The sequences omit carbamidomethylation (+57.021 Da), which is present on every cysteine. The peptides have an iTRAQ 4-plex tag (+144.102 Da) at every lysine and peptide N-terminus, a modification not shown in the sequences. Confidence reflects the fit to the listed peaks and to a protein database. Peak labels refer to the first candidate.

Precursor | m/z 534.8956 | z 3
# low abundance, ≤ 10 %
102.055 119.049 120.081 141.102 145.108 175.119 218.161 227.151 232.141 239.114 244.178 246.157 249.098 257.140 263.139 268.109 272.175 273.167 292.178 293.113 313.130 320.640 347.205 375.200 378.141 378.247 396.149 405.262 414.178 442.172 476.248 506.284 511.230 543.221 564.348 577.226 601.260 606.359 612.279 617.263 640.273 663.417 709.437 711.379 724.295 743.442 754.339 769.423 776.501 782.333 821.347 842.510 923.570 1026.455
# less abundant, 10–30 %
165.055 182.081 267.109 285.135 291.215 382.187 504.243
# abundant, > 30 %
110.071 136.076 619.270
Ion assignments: 102.055: immonium E | 110.071: immonium H | 120.081: immonium F | 136.076: immonium Y | 145.108: whole tag | 182.081: y1+ | 218.161: a1+ | 239.114: int HE-CO | 246.157: b1+ | 249.098: int HE-H2O | 257.140: int FH-CO | 267.109: int HE | 285.135: int FH | 293.113: y2-H2O+ | 347.205: a2+ | 375.200: b2+ | 378.141: int HEE-H2O | 382.187: int PFH | 396.149: int HEE | 414.178: int FHE | 476.248: a3+ | 504.243: b3+ | 511.230: int PFHE | 543.221: int FHEE | 577.226: y4+ | 601.260: b4-H2O+ | 619.270: b4+ | 640.273: int PFHEE | 724.295: y5+ | 754.339: a5+ | 782.333: b5+ | 821.347: y6+ | 1026.455: b7+
Interpretation: TEEDYPFHEEY
Conf.: confident
Modifications: only the fixed ones | Formula: C70[13C]3H95N14[15N]O26 | Theoretical neutral mass: 1601.6644 Da | Precursor error: +0.4 ppm | Matched intensity: 74% | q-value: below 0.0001 | Precursor neutral mass: 1601.665 Da | Order not shown by the fragments: H8-E10

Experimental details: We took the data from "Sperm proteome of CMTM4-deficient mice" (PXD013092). Sampled organism(s): Mus musculus. The sample: material: sperm; itraq mix: Cmtm4 knockout and wild type. Proteins were cut into peptides with trypsin. Note that the instrument was Q Exactive.